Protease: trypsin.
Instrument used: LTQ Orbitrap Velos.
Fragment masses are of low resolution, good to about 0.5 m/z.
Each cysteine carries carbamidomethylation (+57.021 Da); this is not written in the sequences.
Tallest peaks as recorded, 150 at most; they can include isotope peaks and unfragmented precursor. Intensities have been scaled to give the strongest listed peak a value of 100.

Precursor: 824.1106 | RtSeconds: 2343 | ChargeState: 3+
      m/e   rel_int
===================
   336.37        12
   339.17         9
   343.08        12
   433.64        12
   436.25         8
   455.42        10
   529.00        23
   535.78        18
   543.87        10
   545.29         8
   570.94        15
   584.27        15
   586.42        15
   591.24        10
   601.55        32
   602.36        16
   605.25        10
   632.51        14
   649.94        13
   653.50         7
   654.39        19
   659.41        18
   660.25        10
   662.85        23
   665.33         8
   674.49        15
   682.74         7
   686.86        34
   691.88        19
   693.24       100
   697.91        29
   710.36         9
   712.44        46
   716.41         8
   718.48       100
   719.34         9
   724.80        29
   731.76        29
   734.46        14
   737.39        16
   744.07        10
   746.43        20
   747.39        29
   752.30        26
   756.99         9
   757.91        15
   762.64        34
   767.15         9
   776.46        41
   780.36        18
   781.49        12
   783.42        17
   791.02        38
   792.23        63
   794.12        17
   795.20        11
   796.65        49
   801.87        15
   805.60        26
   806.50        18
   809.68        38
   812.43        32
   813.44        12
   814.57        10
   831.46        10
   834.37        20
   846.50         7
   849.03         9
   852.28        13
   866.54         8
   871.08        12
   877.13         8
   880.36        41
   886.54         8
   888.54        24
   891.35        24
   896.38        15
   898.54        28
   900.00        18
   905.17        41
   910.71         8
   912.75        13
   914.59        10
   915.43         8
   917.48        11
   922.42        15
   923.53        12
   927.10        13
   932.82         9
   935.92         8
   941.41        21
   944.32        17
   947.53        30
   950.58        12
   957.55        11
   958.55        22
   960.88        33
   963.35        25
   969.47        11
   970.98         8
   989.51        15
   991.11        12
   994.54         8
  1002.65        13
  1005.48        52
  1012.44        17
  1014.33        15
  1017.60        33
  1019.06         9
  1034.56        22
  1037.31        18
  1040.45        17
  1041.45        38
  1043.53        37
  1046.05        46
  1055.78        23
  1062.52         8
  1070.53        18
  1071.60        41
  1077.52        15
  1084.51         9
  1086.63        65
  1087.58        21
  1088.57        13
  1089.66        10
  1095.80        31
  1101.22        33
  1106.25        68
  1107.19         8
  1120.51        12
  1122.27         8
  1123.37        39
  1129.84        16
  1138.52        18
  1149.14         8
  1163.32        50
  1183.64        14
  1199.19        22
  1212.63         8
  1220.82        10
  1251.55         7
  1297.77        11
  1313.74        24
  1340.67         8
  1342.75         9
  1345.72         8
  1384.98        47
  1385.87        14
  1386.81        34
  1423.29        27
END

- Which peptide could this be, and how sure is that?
  IRGQEKGPGYPQAEALLAEAMLK
Confidence in the match: 0.99

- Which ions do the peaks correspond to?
  455.42 -> b4, 584.27 -> b5, 591.24 -> y5, 691.88 -> b13 2+, 693.24 -> y13 2+, 712.44 -> b6, 792.23 -> b15 2+, 866.54 -> b8, 880.36 -> y17 2+, 888.54 -> y8, 905.17 -> b17 2+, 944.32 -> y18 2+, 1005.48 -> b19 2+, 1086.63 -> b10, 1087.58 -> b10 13C, 1101.22 -> y21 2+, 1106.25 -> b21 2+, 1183.64 -> b11, 1384.98 -> y13, 1385.87 -> y13 13C

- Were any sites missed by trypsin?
  Missed cleavage count: 2; located after R2 and K6.

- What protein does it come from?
  Endophilin-A1 (Sh3gl2, O35179), residues 77 to 99.

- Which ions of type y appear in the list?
  y5, y8, y13, y17, y18 and y21.

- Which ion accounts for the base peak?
  Peak at m/z 693.24, assigned y13 2+: the last 13 residues (PQAEALLAEAMLK), charge 2+.